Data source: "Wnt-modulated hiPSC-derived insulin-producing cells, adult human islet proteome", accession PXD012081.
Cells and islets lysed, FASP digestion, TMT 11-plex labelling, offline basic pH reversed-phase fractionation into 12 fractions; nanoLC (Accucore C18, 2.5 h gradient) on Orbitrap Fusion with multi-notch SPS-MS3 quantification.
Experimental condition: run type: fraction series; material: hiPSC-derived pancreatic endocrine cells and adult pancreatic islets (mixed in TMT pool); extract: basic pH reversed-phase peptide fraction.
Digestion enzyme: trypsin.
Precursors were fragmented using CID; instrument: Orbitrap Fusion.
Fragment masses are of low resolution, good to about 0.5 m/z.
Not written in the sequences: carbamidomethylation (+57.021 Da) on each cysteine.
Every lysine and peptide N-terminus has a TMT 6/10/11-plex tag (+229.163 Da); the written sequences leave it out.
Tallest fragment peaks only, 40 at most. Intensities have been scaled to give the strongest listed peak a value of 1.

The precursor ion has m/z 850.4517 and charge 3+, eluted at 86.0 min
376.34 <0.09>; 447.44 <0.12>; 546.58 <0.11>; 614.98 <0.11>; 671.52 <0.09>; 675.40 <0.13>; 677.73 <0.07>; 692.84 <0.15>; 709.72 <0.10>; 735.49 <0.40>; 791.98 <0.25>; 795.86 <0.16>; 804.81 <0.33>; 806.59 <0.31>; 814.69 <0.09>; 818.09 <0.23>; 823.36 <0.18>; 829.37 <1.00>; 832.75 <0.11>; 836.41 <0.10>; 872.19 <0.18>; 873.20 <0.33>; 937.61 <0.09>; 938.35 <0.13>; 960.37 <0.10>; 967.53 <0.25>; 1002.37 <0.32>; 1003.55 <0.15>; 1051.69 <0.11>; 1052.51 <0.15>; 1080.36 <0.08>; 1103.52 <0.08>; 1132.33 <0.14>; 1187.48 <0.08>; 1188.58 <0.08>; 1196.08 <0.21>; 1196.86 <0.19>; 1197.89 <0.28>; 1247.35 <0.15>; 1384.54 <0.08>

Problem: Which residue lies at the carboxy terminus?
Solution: Lysine, written K.

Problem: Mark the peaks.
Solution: 376.34 [y1]; 447.44 [y2]; 546.58 [y3]; 675.40 [y4]; 804.81 [y5]; 967.53 [y6]; 1103.52 [y16^2+]; 806.59 [b5]; 614.98 [b8^2+]; 671.52 [b9^2+]; 735.49 [b10^2+]; 791.98 [b11^2+]; 938.35 [b13^2+]; 1002.37 [b14^2+]; 1052.51 [b15^2+]

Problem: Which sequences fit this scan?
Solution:
1) NAEFDRHEIQIYEEVAK (prob. 0.99)

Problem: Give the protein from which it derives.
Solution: Protein PALS2 (PALS2, Q9NZW5), residues 316 to 332.

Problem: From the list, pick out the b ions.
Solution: b5, b8, b9, b10, b11, b13, b14 and b15.

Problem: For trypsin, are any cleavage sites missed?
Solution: 1 found, after R6.

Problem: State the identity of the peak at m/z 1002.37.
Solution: The ion b14^2+ gives the peak at m/z 1002.37; it corresponds to the first 14 residues (NAEFDRHEIQIYEE), charge 2+.